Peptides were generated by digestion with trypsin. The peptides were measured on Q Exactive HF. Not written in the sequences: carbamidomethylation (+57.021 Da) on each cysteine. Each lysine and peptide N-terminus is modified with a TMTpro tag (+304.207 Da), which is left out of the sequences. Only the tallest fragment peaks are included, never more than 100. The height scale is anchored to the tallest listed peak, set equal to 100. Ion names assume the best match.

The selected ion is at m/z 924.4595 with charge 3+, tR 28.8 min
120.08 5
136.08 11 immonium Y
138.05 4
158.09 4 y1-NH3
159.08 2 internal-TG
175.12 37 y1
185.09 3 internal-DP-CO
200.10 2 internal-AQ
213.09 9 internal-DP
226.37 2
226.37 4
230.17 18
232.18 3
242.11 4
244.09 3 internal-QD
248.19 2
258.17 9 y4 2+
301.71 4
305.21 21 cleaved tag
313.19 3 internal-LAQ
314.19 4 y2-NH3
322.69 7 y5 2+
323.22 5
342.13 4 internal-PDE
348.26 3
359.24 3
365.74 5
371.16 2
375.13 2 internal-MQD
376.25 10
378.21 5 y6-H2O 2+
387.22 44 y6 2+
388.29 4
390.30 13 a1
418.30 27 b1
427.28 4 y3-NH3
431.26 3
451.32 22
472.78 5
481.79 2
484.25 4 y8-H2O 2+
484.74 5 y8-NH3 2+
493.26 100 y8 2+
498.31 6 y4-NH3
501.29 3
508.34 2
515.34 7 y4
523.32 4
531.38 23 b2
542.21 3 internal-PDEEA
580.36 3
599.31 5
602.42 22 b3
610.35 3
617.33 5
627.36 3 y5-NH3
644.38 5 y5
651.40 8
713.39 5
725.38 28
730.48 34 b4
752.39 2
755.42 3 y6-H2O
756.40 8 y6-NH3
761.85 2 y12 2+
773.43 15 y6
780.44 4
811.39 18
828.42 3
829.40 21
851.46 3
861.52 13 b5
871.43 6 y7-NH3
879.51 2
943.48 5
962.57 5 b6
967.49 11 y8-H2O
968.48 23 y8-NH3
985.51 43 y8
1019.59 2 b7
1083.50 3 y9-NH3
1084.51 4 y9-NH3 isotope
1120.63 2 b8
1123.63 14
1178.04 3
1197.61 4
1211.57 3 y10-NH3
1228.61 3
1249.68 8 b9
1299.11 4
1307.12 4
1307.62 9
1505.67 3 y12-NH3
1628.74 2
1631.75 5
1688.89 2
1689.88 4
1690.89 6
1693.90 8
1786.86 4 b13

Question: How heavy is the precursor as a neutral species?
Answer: 2770.357 Da; that is (m/z − 1.00728) times 3.

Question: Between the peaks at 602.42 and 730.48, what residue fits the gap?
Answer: A difference of 128.06 is observed; it matches glutamine (Q), residue mass 128.06.

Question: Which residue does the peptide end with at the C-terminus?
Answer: R (arginine).

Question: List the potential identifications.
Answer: ILAQMTGTEYMQDPDEEALRR
Certainty: 0.99

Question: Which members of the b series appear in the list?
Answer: b1, b2, b3, b4, b5, b6, b7, b8, b9 and b13.

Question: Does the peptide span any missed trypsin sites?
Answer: Uncut after R20; total 1.

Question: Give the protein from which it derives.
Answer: LIM domain-binding protein 3 (Ldb3, Q9JKS4), residues 274 to 294.